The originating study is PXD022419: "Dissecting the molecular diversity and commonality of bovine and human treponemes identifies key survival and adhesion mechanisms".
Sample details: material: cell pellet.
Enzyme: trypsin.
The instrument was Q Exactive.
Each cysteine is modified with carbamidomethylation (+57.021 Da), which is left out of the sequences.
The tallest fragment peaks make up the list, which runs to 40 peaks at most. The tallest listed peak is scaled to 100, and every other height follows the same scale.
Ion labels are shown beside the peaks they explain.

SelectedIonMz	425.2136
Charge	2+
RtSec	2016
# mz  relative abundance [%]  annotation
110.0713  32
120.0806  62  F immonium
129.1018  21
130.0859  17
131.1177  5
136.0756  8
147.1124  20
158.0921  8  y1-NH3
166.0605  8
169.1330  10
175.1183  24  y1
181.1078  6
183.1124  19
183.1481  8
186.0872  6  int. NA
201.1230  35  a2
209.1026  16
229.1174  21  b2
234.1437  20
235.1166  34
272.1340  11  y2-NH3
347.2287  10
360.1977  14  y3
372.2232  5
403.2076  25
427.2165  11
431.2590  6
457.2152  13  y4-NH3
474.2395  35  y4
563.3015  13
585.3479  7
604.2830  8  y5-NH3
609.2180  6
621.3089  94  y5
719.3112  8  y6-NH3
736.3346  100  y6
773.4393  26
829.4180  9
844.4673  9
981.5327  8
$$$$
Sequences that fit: {"IDFNANR": "99%"}
Modifications: none; Molecular formula: C36H56N12O12; Monoisotopic mass: 848.4141 Da; Error: -1.7 ppm; From protein: Xanthine/uracil/vitamin C permease (HMPREF9195_01870, A0AA87NPQ9); Residues: 307-313; Measured neutral mass: 848.413 Da
Probable co-eluting peptide: VPPHAPITDISK, 3+, precursor 425.57. Ions: y1 at 147.11 | y2 at 234.14 | y3 at 347.23 | y5 at 563.30 | y7 at 773.44 | y9 at 981.53